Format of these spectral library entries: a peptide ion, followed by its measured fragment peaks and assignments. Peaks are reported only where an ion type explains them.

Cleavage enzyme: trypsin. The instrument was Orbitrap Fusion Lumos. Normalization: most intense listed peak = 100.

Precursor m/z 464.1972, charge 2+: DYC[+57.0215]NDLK
```text
129.10 : 10 "y1-H2O"
130.09 : 5 "y1-NH3"
133.04 : 11 "imm C(cam)"
136.08 : 25 "imm Y"
147.11 : 17 "y1"
230.08 : 4 "int. ND"
242.19 : 4 "y2-H2O"
251.10 : 100 "a2"
260.20 : 23 "y2"
261.09 : 3 "b2-H2O"
275.08 : 5 "int. C[+57.0215]N"
279.10 : 3 "b2"
324.10 : 2 "int. YC[+57.0215]"
343.16 : 2 "int. NDL"
375.22 : 6 "y3"
390.11 : 38 "int. C[+57.0215]ND"
406.69 : 2 "y6++"
471.26 : 2 "y4-H2O"
472.24 : 5 "y4-NH3"
489.27 : 12 "y4"
503.19 : 4 "int. C[+57.0215]NDL"
631.28 : 3 "y5-H2O"
632.28 : 5 "y5-NH3"
649.29 : 60 "y5"
812.36 : 3 "y6"
```
Chance of being right: 99%